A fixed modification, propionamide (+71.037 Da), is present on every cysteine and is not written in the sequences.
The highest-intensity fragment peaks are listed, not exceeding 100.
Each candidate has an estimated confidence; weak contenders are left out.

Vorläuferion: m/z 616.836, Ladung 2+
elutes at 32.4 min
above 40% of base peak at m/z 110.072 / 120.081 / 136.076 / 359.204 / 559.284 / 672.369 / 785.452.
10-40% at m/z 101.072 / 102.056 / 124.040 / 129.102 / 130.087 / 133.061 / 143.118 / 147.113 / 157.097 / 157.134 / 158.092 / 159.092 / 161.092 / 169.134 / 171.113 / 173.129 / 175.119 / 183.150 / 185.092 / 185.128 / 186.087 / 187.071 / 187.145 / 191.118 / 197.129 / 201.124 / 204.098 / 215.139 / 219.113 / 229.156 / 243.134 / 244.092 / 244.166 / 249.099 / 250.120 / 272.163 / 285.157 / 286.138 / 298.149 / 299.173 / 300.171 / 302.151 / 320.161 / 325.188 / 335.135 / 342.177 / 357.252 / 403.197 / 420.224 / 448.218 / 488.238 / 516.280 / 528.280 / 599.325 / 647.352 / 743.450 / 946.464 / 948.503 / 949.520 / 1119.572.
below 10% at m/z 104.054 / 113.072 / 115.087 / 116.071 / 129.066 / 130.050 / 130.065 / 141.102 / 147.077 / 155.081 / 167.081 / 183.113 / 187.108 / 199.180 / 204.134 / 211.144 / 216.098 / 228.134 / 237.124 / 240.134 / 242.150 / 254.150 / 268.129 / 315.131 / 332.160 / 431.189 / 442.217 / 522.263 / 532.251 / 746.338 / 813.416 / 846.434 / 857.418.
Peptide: LGNYLLAEPSR (prob. 99%)
PTMs: none | Bond coverage: 8 of 10 | Measured neutral mass: 1231.657 Da | Order not fixed by the main ion series: A7-E8, P9-S10
Assigned peaks:
y1: 175.119
y3: 359.204
y5: 559.284
y6: 672.369
y7: 785.452
y8: 948.503
y10: 1119.572
b2: 171.113
b3: 285.157
b4: 448.218
y1-NH3: 158.092
y3-NH3: 342.177
b3-NH3: 268.129
b4-NH3: 431.189
a2: 143.118
a4: 420.224
internal GNY: 335.135
E immonium: 102.056
Y immonium: 136.076

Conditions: The protease used was trypsin. Instrument: Q Exactive.